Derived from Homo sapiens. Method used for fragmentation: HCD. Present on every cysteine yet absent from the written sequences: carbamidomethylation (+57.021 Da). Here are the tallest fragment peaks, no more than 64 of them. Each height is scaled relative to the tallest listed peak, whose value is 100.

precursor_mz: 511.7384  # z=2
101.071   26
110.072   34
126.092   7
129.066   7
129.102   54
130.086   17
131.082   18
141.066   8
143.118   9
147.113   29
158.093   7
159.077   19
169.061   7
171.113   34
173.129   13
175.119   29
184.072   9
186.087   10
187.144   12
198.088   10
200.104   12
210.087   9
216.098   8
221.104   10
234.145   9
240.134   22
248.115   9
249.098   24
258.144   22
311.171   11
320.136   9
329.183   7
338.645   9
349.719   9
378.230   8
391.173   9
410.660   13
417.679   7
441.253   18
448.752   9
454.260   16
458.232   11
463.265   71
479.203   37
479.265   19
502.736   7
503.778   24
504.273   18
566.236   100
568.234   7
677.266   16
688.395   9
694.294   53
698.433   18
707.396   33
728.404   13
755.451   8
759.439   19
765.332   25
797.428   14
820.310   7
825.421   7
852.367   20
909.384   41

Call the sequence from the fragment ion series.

The neutral mass of the precursor (m/z 511.7384, 2+) is 1021.462 Da.

The y series is read from the C-terminus and starts from water plus a proton (19.018):
y1 175.119: +156.101 = R
y? 479.203: +304.084 = unidentified residues
y? 566.236: +87.033 = S
y? 694.294: +128.058 = Q
y? 765.332: +71.038 = A
y? 852.367: +87.035 = S
y? 909.384: +57.017 = G
Taking the last y ion from MH+ leaves 113.09 = L/I

b series, read from the N-terminus, beginning at a proton (1.007):
b2 171.113: +170.106 = possibly A + V, or G + L/I
b3 258.144: +87.031 = S
b4 329.183: +71.039 = A

Together the steps give LGSAQS[gap 304.084]R, with each open stretch written as its mass. Each L may be isoleucine.

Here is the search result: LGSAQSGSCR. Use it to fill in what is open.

GSC[+57.0215] weighs 304.084, for the gap of 304.084.
Its calculated mass is 1021.461 Da, and the precursor gives 1021.462.

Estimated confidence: 99%
Marked peaks: imm Q 101.07 | a2 143.12 | y1-NH3 158.09 | b2 171.11 | y1 175.12 | int(GSA-H2O) 198.09 | int(GSA) 216.10 | b3-H2O 240.13 | b3 258.14 | b4-H2O 311.17 | b4 329.18 | y6-H2O(2+) 338.65 | y8-H2O(2+) 417.68 | y4 479.20 | parent-H2O(2+) 502.74 | y5 566.24 | y6-NH3 677.27 | y6 694.29 | y7 765.33 | y8 852.37 | y9 909.38